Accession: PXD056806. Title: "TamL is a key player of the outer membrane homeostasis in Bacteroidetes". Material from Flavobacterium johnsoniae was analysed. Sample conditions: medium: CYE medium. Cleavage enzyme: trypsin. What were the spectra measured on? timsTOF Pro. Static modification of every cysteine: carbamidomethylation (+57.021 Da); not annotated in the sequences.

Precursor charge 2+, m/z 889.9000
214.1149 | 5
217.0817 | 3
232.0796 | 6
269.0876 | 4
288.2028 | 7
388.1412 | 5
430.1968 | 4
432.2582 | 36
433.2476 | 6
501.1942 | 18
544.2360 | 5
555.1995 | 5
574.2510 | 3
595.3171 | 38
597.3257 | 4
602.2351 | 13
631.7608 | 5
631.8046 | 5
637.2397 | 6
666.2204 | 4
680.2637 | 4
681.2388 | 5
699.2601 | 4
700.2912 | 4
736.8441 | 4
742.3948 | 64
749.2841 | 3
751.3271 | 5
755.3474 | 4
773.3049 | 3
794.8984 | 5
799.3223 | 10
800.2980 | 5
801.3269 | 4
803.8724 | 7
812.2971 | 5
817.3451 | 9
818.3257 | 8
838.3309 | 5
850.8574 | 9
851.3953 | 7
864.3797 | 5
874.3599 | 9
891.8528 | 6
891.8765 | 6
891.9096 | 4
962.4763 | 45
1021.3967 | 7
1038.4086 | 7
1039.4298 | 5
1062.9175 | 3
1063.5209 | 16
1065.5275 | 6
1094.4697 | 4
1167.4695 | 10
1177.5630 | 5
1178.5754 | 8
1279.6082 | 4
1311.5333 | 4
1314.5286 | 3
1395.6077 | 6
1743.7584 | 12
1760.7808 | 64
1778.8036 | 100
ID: GDVNDTNTGYFYGSIR
Posterior probability: 99%
Molecular formula: C77H111N21O28
Theoretical neutral mass: 1777.7907 Da
Explained intensity: 59%
Bonds covered: 10 of 15
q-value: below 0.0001
Protein's organism: Flavobacterium johnsoniae
Residues the ladder does not order: G1-D2, V3-D5, G13-S14, I15-R16
Assignments:
217.0817	int(DT)
288.2028	y2
430.1968	int(VNDT)
432.2582	y4
501.1942	b5
574.2510	a6
595.3171	y5
602.2351	b6
699.2601	b7-17
742.3948	y6
799.3223	b8-18
800.2980	b8-17
803.8724	y14(2+)
817.3451	b8
874.3599	b9
962.4763	y8
1063.5209	y9
1167.4695	b11-17
1177.5630	y10
1778.8036	precursor